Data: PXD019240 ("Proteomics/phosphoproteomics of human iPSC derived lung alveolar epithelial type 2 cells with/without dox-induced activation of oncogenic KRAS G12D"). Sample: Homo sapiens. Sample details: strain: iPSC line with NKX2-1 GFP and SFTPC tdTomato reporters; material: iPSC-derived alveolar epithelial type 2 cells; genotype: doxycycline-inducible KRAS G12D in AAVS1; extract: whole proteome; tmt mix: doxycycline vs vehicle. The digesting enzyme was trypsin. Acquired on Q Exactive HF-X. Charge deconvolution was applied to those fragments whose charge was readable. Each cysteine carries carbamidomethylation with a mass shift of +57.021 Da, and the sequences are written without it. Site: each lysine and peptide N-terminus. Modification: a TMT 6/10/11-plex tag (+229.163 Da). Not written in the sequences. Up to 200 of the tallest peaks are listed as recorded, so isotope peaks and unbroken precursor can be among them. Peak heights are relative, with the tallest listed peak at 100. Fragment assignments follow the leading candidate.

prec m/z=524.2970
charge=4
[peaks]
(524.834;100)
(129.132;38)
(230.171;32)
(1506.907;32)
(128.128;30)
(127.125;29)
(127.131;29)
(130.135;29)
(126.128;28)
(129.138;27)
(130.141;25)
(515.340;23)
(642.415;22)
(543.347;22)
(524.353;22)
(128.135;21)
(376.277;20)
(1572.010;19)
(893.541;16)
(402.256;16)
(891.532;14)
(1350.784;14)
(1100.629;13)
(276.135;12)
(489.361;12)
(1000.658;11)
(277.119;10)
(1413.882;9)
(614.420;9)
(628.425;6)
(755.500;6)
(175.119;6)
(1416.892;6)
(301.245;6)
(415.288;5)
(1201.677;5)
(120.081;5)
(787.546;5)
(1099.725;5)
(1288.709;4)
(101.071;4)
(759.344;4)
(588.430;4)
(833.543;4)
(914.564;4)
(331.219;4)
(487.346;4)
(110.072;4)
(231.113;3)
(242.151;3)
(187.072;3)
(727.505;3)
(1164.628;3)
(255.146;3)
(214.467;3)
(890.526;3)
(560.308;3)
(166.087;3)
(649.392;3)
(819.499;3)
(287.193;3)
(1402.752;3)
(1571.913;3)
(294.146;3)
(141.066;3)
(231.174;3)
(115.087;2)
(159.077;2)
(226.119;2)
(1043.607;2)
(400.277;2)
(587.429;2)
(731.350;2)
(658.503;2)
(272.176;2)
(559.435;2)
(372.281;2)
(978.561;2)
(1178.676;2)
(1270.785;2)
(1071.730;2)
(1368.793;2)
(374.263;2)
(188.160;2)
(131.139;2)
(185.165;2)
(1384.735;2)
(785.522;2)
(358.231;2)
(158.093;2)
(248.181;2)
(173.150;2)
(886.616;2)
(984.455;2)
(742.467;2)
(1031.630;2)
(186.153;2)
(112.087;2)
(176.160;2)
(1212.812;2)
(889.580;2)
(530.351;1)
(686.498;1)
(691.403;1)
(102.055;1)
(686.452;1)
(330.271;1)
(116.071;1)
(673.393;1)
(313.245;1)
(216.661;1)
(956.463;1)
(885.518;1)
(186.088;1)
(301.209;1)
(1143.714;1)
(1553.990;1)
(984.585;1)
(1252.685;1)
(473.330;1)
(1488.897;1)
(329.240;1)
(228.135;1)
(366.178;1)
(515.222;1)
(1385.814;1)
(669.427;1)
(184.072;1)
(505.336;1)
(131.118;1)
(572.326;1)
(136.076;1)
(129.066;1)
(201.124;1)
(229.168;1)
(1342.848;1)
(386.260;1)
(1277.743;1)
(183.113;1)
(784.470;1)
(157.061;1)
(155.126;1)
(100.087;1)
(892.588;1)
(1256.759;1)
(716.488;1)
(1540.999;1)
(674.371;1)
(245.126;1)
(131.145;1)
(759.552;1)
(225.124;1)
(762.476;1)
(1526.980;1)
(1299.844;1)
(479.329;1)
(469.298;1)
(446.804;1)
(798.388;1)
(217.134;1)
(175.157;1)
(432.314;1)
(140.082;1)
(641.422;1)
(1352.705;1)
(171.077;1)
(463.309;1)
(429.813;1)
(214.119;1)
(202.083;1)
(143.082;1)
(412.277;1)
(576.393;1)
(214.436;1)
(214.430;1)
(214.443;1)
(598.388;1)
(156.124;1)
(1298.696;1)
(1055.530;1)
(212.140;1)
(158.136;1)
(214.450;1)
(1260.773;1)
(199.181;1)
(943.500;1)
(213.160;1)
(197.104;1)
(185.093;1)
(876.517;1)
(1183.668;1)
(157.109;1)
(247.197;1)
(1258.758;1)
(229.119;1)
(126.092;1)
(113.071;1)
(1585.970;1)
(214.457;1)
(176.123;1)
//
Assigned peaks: imm. E 102.055; imm. R-NH3 112.087; reporter ion 126.128; reporter ion 127.125; reporter ion 127.131; reporter ion 128.128; reporter ion 128.135; reporter ion 129.132; reporter ion 129.138; reporter ion 130.135; reporter ion 130.141; reporter ion 131.139; reporter ion 131.145; tag ion 230.171; tag ion+i 231.174; b1 331.219; a2 374.263; y1 376.277; b2 402.256; a3 487.346; b3 515.340; b4 628.425; y4-CH4SO 686.452; b5 742.467; y5-CH4SO 785.522; y6-CH4SO 914.564; y6 978.561; y7-CH4SO 1043.607; y8-CH4SO 1100.629; y8 1164.628; y9-CH4SO 1201.677; y10-CH4SO 1288.709; y10 1352.705; y11-CH4SO 1402.752
Best candidate: TALINSTGEEVAM[+15.9949]RK (99%)
Mods: oxidation on M13
Theoretical neutral mass: 2093.1556 Da
Mass error: +1.6 ppm
Bond coverage: 8 of 14
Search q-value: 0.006
From protein: Prelamin-A/C (LMNA, P02545)
Position in protein: 528-542
Protein's organism: Homo sapiens
Neutral mass: 2093.159 Da
Stretches of unproven order: S6-T7, G8-E9, E10-R14